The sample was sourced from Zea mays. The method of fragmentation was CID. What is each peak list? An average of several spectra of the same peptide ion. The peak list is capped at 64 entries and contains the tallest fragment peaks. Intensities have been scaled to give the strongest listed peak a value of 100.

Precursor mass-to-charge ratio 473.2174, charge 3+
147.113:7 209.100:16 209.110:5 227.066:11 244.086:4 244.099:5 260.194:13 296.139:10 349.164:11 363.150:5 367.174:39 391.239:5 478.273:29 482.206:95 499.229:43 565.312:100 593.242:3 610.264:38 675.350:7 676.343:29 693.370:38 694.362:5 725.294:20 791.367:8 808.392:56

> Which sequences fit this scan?
HASADQDQSSMLK
Assignment confidence: very high, 99%

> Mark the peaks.
147.113: y1, 209.100: b2, 244.099: internal-DQ, 260.194: y2, 296.139: b3, 349.164: b4-H2O, 363.150: b7 2+, 367.174: b4, 391.239: y3, 478.273: y4, 482.206: b5, 565.312: y5, 593.242: b6-NH3, 610.264: b6, 675.350: y6-H2O, 676.343: y6-NH3, 693.370: y6, 694.362: y6 isotope, 725.294: b7, 791.367: y7-NH3, 808.392: y7

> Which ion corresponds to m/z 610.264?
That peak, m/z 610.264, is b6: the first 6 residues (HASADQ), charge 1+.

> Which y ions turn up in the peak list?
y1, y2, y3, y4, y5, y6 and y7.